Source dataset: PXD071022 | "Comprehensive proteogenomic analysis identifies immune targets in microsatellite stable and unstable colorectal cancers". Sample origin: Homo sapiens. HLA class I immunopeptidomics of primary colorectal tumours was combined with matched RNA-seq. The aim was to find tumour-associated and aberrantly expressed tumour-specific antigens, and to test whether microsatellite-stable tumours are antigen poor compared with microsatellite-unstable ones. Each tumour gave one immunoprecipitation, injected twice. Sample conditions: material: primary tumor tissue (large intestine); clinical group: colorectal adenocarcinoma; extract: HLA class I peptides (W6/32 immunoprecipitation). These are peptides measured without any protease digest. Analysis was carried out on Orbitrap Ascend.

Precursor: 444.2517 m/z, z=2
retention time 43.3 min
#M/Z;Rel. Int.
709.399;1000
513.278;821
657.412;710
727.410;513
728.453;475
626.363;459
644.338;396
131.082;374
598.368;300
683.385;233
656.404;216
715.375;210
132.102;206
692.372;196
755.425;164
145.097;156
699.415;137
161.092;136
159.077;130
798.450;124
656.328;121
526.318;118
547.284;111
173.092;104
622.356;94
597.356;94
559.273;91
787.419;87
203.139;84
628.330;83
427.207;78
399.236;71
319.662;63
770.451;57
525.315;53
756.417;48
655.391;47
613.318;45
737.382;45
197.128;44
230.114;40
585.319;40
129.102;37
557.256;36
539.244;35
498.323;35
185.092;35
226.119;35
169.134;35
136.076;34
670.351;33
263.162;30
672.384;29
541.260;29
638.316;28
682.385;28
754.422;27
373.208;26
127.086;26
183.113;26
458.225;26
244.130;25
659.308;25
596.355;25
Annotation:
y_2	161.092
b_3	399.236
b_4	513.278
b_5	626.363
b_6	727.410
b_7	798.450
y_3-H2O	244.130
y_6-NH3	585.319
b_6-H2O	709.399
a_5	598.368
a_6	699.415
a_7	770.451
Candidate: RELNITAA
Certainty: 98%
Competing matches: none
Modifications: none | Matched intensity: 40% | Cleavages seen: 5 of 7 | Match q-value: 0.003 | Protein match: Small ribosomal subunit protein eS7 (RPS7, P62081) | Residues: 41-48